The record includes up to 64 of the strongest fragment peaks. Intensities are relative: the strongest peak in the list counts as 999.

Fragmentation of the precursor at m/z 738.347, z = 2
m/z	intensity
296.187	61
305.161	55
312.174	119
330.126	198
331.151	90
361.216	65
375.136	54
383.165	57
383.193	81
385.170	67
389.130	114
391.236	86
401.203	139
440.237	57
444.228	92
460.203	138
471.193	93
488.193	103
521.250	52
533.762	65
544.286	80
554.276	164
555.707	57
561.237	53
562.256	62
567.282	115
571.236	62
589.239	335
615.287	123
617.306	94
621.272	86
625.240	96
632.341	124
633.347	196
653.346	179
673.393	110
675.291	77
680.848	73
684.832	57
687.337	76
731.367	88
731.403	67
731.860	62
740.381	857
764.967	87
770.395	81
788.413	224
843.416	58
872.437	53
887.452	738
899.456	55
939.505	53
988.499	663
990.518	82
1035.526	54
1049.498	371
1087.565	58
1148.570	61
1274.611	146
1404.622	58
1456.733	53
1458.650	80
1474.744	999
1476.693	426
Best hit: GESDVTFSVNQHR
How sure: secure
Elemental formula: C61H94N20O23
Monoisotopic mass: 1474.6801 Da
Backbone bonds with an ion: 8 of 12
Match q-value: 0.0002
Protein match: Synemin (SYNM, O15061)
Location: 791-803
Species: Homo sapiens
Measured neutral mass: 1474.679 Da
Stretches of unproven order: G1-D4, H12-R13
Assigned peaks:
740.381,y(6)
887.452,y(7)
988.499,y(8)
589.239,b(6)
653.346,y(5)
554.276,y(4)
460.203,a(5)
312.174,y(2)
389.130,b(4)
488.193,b(5)
444.228,y(7)++
544.286,y(9)++
571.236,b(6)-H2O
1087.565,y(9)
440.237,y(3)

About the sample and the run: Biological source: Homo sapiens. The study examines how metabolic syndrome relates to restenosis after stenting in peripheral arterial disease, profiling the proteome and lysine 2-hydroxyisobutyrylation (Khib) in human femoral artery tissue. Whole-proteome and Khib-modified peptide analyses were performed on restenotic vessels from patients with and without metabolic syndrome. Digested with trypsin. The measurements were made on timsTOF Pro. Where isotope peaks gave a fragment's charge, it was converted to its singly charged m/z.